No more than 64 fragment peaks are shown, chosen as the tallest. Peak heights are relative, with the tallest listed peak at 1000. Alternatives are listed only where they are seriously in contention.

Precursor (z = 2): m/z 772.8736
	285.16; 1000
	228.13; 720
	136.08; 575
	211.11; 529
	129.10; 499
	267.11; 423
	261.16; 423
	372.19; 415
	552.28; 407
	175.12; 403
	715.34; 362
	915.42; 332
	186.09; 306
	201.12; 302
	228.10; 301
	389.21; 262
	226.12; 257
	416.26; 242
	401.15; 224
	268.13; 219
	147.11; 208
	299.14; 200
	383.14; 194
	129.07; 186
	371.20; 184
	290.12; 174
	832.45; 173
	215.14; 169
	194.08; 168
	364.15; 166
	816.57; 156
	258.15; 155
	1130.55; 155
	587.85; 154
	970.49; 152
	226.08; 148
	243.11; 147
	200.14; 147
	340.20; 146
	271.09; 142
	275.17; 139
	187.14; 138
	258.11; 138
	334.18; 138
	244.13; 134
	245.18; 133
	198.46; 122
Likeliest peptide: VQGMTLAEYYQNK, probability 0.99
Error: -0.9 ppm; Bond coverage: 8 of 12; Source protein: Lipopolysaccharide core biosynthesis protein (PMI3171, B4F127); Species: Proteus mirabilis; Measured neutral mass: 1543.733 Da
Peak labels: y1 = 147.11, y2 = 261.16, y3 = 389.21, y4 = 552.28, y5 = 715.34, y7 = 915.42, b2 = 228.13, b3 = 285.16, y1-H2O = 129.10, y2-NH3 = 244.13, y3-H2O = 371.20, y3-NH3 = 372.19, b2-NH3 = 211.11, b3-NH3 = 268.13, a2 = 200.14, internal-QG = 186.09, internal-TL-CO = 187.14, internal-TL = 215.14, internal-QN = 243.11, internal-GMT = 290.12, internal-AEY = 364.15, immonium Y = 136.08

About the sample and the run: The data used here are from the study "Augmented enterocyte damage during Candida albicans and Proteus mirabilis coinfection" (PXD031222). The study covers Candida albicans and Proteus mirabilis HI4320. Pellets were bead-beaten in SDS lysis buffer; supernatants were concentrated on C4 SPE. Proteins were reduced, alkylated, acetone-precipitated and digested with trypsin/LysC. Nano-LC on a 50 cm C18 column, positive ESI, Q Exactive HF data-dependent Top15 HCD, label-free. Sample details: strain: HI4320; medium: KBM cell culture medium; treatment: none (unconditioned medium); time: 5 h. Digested with trypsin. Instrument of acquisition: Q Exactive HF.